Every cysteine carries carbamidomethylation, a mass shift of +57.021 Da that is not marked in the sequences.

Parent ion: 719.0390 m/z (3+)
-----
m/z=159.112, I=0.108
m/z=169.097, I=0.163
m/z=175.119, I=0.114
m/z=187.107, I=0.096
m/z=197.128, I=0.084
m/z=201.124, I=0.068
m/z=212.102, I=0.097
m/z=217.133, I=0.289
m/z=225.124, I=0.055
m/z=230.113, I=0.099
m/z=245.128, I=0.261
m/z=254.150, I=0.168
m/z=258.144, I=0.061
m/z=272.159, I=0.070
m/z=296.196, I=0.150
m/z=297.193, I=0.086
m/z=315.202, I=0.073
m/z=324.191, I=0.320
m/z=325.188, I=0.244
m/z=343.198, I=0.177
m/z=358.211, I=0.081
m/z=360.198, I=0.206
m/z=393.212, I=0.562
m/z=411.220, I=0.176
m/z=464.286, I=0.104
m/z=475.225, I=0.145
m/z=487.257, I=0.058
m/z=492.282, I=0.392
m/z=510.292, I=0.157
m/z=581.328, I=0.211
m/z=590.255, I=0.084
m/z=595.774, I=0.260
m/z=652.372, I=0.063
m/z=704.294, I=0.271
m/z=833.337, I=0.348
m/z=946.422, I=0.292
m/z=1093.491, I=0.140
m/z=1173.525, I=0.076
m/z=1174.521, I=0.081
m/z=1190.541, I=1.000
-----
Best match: [Gln->pyro-Glu]-QLVSVAASLIPFLENDDANR [very strong, 99%]
Formula: C95H151N25O32; Mass error: -0.2 ppm; Cleavages seen: 14 of 19; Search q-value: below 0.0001; Protein's organism: Ruegeria pomeroyi; Precursor neutral mass: 2154.095 Da; Residues whose order the peaks leave open: Q1-L2, A7-I10, A18-N19
Assignments: 159.112 VS-CO internal, 169.097 VS-H2O internal, 175.119 y1+, 187.107 VS internal, 197.128 a2+, 201.124 SL internal, 212.102 AAS-H2O internal, 217.133 PF-CO internal, 225.124 b2+, 230.113 AAS internal, 245.128 PF internal, 254.150 ASL-H2O internal, 258.144 SVA internal, 272.159 ASL internal, 296.196 a3+, 324.191 b3+, 343.198 AASL internal, 358.211 IPF internal, 360.198 y3+, 393.212 b4-H2O+, 411.220 b4+, 475.225 y4+, 487.257 PFLE internal, 492.282 b5-H2O+, 510.292 b5+, 581.328 b6+, 590.255 y5+, 595.774 y10++, 704.294 y6+, 833.337 y7+, 946.422 y8+, 1093.491 y9+, 1173.525 y10-NH3+, 1174.521 y10-NH3+ iso1, 1190.541 y10+

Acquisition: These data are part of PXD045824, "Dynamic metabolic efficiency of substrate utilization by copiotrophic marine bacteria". Species listed for the study: Alteromonas macleodii and Ruegeria pomeroyi DSS-3. Recorded for this sample: strain: DSS-3; material: cells; medium: acetate. The proteins had been digested by trypsin. Note that the instrument was Orbitrap Fusion.